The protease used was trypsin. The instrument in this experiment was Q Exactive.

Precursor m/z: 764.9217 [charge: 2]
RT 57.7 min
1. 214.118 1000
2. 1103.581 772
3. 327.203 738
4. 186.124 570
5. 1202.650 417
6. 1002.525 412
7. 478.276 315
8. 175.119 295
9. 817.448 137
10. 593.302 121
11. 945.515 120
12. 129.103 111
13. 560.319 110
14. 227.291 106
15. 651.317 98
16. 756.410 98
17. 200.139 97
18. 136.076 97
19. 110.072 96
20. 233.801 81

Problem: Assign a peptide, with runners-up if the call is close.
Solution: NVLVTGGASGIGGGITR (prob. 0.90)

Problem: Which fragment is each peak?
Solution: y1 +R = 175.119 | y6 = 560.319 | y9 +SGI = 817.448 | y11 +GA = 945.515 | y12 +G = 1002.525 | y13 +T = 1103.581 | y14 +V = 1202.650 | b2 +NV = 214.118 | b3 +L = 327.203 | a2 = 186.124 | precursor-NH3++ = 756.410

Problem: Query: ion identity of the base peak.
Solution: The peak at m/z 214.118 belongs to b2, i.e. the first 2 residues (NV), charge 1+.

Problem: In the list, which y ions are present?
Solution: y1, y6, y9, y11, y12, y13 and y14.

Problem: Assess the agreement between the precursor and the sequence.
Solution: m/z calculated: 764.9257. Resulting error: -5.3 ppm.